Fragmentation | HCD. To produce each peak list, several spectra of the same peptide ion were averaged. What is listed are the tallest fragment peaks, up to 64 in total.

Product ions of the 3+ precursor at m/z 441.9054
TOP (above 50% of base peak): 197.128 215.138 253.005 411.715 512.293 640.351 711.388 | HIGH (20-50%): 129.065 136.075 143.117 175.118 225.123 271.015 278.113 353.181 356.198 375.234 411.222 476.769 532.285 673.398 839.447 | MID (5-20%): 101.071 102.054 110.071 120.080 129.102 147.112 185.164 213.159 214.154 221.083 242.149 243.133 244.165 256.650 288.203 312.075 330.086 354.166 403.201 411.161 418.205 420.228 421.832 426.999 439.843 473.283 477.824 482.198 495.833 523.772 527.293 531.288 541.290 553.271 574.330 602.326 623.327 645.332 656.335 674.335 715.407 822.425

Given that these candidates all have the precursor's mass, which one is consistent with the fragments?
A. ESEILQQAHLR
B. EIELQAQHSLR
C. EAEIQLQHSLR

Answer: B (EIELQAQHSLR). How many b and y ions does each candidate match? 2 for A, 13 for B and 6 for C.

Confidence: high
Matched peaks: y(1) +R 175.118, y(2) +L 288.203, y(3) +S 375.234, y(4) +H 512.293, y(4)++ 256.650, y(5) +Q 640.351, y(6) +A 711.388, y(6)++ 356.198, y(7) +Q 839.447, y(7)++ 420.228, y(8)++ +L 476.769, y(9)++ +E 541.290, b(2) +EI 243.133, y(5)-NH3 623.327, y(7)-NH3 822.425, y(7)-H2O++ 411.222, y(7)-NH3++ 411.715, y(9)-H2O++ 532.285, b(2)-H2O 225.123, b(3)-H2O 354.166, a(1) 102.054, a(2) 215.138, internal LQ-CO 214.154, internal LQ 242.149, imm Q 101.071, imm H 110.071